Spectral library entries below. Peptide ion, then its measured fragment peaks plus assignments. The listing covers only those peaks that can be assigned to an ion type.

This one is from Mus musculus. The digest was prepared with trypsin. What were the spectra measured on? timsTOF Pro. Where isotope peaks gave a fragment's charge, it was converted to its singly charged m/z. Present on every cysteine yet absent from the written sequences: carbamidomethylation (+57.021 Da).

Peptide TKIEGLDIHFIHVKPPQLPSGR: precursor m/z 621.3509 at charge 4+
377.7076 107 y7++
399.2244 82 int GLDI
416.2218 302 y4
426.2375 648 y8++
538.3034 128 y14+++
576.0011 283 y15+++
671.0471 303 y18+++
737.3922 115 y7-NH3
738.4218 204 y13++
751.7573 237 y20+++
754.4177 377 y7
757.4064 144 b7
807.9592 273 b14-NH3++
816.4771 119 b14++
851.4736 666 y8
921.0054 116 y16++
979.5744 105 y9
1154.6346 82 b10
2140.1721 408 y19
2482.3958 999 parent
Confidence in the match: confident, 99%

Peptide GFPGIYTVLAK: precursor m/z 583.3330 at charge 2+
268.1669 243 int PGI
331.2366 77 y3
431.2303 52 int PGIY
531.3487 175 y5
635.3161 53 b6
676.4047 52 y6-H2O
694.4165 757 y6
807.4940 300 y7
864.5226 879 y8
961.5727 999 y9
Confidence in the match: confident, 99%